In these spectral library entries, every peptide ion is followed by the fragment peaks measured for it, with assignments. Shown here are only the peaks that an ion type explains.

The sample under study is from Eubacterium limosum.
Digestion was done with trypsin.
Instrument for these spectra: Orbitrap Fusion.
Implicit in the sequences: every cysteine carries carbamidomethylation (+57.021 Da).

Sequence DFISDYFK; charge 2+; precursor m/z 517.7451
263.10 = 50.0 b2, 330.16 = 4.6 y5++, 358.17 = 5.0 b3-H2O, 376.18 = 27.7 b3, 463.22 = 3.6 b4,
772.38 = 100.0 y6, 888.38 = 2.7 b7
Est. probability: 98%